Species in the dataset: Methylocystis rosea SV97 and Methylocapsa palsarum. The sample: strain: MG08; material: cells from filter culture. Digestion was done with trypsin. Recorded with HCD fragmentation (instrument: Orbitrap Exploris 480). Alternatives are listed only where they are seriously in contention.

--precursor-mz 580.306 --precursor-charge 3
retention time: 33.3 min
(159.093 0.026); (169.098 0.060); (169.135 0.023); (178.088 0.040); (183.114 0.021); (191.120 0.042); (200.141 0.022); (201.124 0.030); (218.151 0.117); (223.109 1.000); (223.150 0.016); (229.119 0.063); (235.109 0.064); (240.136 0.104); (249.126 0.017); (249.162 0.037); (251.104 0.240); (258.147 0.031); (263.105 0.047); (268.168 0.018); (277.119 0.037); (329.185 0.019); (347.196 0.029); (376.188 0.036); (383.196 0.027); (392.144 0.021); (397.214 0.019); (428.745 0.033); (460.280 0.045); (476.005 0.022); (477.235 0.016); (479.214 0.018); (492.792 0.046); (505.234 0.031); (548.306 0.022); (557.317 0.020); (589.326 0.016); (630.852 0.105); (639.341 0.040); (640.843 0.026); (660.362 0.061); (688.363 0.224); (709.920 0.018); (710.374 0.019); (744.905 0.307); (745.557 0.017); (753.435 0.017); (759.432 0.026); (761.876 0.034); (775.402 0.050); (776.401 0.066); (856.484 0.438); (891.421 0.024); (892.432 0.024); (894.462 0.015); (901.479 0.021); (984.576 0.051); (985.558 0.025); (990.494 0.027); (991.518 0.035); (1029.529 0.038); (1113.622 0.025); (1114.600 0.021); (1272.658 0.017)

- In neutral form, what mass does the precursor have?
  (m/z − 1.00728) × 3 = 1737.896 Da.

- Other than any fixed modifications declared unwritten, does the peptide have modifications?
  None.

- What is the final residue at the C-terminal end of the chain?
  Lysine, symbol K.

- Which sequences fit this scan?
  SYLDFEKPVAELEAK (0.99)

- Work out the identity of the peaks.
  218.151 -> y2+, 347.196 -> y3+, 460.280 -> y4+, 589.326 -> y5+, 660.362 -> y6+, 759.432 -> y7+, 856.484 -> y8+, 428.745 -> y8++, 984.576 -> y9+, 492.792 -> y9++, 1113.622 -> y10+, 557.317 -> y10++, 630.852 -> y11++, 688.363 -> y12++, 744.905 -> y13++, 251.104 -> b2+, 479.214 -> b4+, 200.141 -> y2-H2O+, 201.124 -> y2-NH3+, 329.185 -> y3-H2O+, 548.306 -> y10-H2O++, 223.109 -> a2+, 229.119 -> int LD, 235.109 -> int DF-CO, 240.136 -> int EK-H2O, 249.126 -> int FE-CO, 258.147 -> int EK, 263.105 -> int DF, 268.168 -> int PVA, 277.119 -> int FE, 376.188 -> int LDF, 397.214 -> int PVAE, 505.234 -> int LDFE, 639.341 -> int PVAELE